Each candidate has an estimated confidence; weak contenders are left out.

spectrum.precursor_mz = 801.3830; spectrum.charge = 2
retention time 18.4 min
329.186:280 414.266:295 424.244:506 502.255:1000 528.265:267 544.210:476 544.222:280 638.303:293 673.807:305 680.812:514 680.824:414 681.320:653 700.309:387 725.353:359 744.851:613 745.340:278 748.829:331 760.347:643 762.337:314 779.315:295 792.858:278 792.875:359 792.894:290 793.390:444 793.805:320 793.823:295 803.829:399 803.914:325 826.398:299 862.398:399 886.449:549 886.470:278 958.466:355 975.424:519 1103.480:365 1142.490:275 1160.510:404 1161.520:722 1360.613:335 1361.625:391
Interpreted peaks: 502.255 y4; 760.347 y6 +EE; 975.424 y8 +NT; 1103.480 y9 +Q; 1160.510 y10 +G; 1360.613 y12 +SI; 680.824 y12^2; 744.851 y13^2 +Q; 329.186 b3 +LQS; 1142.490 y10-18; 792.875 precursor-17^2; 681.320 y12^2 isotope; 1361.625 y12 isotope
Best candidate: LQSIGQNTEEPTER - very strong
Error: -11.1 ppm | Bond coverage: 8 of 13 | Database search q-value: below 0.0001 | Protein match: Rho guanine nucleotide exchange factor 1 (ARHGEF1, Q92888) | Protein's organism: Homo sapiens | Order not shown by the fragments: N7-T8, P11-R14

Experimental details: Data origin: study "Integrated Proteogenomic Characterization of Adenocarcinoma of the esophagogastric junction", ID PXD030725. Sample: Homo sapiens. Sample conditions: material: esophagogastric junction tissue. The proteins had been digested by trypsin. Data were collected on autoflex.